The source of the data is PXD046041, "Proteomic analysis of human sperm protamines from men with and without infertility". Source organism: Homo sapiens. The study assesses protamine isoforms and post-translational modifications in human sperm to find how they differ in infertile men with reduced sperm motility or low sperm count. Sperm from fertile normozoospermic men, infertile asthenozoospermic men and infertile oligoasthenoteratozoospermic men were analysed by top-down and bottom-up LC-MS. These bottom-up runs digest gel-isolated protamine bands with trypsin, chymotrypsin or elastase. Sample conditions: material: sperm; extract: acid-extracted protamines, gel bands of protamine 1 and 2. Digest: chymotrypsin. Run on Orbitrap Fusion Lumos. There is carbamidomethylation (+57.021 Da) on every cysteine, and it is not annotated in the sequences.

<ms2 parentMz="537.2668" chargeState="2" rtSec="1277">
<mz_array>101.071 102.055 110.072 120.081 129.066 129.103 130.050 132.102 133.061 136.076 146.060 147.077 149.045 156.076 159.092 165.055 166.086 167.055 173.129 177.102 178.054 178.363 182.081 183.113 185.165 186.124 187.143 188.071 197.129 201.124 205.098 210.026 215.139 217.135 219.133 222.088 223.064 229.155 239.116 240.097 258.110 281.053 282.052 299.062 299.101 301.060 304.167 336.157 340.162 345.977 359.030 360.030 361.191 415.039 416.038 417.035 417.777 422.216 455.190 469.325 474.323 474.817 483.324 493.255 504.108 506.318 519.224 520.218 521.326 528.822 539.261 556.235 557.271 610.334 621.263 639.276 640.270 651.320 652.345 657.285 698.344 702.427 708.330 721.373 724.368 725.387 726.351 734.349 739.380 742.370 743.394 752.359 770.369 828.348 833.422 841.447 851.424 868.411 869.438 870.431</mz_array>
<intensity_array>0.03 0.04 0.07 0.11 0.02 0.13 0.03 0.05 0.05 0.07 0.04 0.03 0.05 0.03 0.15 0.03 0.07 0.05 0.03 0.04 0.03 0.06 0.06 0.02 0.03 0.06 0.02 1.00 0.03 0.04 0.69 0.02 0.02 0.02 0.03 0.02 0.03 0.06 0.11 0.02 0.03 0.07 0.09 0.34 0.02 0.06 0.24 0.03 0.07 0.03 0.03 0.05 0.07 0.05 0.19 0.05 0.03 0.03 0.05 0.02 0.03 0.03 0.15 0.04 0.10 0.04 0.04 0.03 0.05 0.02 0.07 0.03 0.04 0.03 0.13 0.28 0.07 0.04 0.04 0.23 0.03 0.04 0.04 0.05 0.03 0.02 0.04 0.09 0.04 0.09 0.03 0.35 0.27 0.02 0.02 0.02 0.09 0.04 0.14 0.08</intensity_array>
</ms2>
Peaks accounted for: 205.098: y1; 304.167: y2; 239.116: b2; 340.162: b3; 455.190: b4; 556.235: b5; 657.285: b6; 770.369: b7; 869.438: b8; 639.276: b6-H2O; 752.359: b7-H2O; 851.424: b8-H2O; 742.370: a7; 841.447: a8; 110.072: imm. H; 159.092: imm. W
Leading candidate: THTDTTIVW (99%)
Calculated monoisotopic mass: 1072.5189 Da
Error: +0.1 ppm
Share of listed intensity explained: 36%
Bonds covered: 7 of 8
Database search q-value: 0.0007
Protein: PIK3R3 upstream open reading frame protein (P3R3URF, A0A087WWA1)
Taxon: Homo sapiens
Order not fixed by the main ion series: T1-H2